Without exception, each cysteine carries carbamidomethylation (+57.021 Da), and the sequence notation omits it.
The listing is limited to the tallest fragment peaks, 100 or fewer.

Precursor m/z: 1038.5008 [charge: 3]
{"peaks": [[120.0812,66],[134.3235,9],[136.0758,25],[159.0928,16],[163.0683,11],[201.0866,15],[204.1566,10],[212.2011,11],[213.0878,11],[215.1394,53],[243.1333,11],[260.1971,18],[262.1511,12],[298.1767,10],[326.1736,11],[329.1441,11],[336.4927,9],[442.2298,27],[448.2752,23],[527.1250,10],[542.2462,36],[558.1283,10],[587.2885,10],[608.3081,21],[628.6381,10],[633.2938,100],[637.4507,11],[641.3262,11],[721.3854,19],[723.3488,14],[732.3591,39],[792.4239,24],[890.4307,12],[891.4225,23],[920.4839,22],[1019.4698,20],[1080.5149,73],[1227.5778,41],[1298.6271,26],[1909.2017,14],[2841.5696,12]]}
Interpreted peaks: y2 at 260.20 | y4 at 448.28 | y5 at 608.31 | y6 at 721.39 | y7 at 792.42 | y8 at 920.48 | y9 at 1080.51 | y10 at 1227.58 | y11 at 1298.63 | b2 at 243.13 | a2 at 215.14 | int. PD at 213.09 | int. PDLTD at 542.25 | imm F at 120.08
Match: EIPDLTDVAGSINFNTQAFCQALCSTIK
Probability correct: 0.90
Not ruled out: none
Modifications: only the fixed ones
Molecular formula: C134H213N35O46S2
Theoretical neutral mass: 3112.4845 Da
Error: -1.3 ppm
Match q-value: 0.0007
From protein: MEX67-like NTF2-like domain-containing protein (Tb11.22.0004, Q386S2)
Protein's organism: Trypanosoma brucei
Observed mass: 3112.481 Da
Order taken from the database: E1-I2, P3-Q17, S25-T26, I27-K28

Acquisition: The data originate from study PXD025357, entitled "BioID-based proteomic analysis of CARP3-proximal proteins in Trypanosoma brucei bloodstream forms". The material is from Trypanosoma brucei. Experimental condition: material: cells; time: bloodstream form. The proteins were cleaved with trypsin. Data acquired on Q Exactive. These are deconvoluted peaks, so an ion of higher charge, the precursor included, can appear at its 1+ m/z.